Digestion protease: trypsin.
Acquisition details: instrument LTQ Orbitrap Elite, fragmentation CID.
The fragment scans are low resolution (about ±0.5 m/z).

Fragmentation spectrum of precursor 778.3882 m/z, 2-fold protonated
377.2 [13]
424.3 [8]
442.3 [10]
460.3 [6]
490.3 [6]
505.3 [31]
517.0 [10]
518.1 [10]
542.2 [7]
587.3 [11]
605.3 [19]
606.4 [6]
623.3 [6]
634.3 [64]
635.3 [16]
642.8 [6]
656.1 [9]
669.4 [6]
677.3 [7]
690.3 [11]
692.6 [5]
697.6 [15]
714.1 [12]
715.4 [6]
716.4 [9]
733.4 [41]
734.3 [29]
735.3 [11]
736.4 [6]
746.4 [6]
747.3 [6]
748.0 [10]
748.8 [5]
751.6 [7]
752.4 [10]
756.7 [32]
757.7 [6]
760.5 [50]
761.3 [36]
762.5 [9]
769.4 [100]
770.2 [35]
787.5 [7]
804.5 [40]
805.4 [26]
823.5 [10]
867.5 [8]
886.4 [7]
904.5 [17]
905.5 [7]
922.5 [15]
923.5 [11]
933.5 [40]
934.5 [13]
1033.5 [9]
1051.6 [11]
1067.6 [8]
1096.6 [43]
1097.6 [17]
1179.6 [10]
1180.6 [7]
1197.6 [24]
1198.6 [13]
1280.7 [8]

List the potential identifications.
SGTLTYEAVEQTTR [0.99]

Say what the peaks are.
y3 at 377.2 | b5-H2O at 442.3 | b5 at 460.3 | y4 at 505.3 | b6-H2O at 605.3 | b6-H2O isotope at 606.4 | b6 at 623.3 | y5 at 634.3 | y5 isotope at 635.3 | y11^2 at 656.1 | y6-H2O at 715.4 | y6-NH3 at 716.4 | y6 at 733.4 | b7 at 752.4 | prec-H2O^2 at 769.4 | y7-NH3 at 787.5 | y7 at 804.5 | b8 at 823.5 | b9-H2O at 904.5 | b9 at 922.5 | b9 isotope at 923.5 | y8 at 933.5 | y8 isotope at 934.5 | b10-H2O at 1033.5 | b10 at 1051.6 | y9 at 1096.6 | y9 isotope at 1097.6 | b11 at 1179.6 | y10 at 1197.6 | y10 isotope at 1198.6 | b12 at 1280.7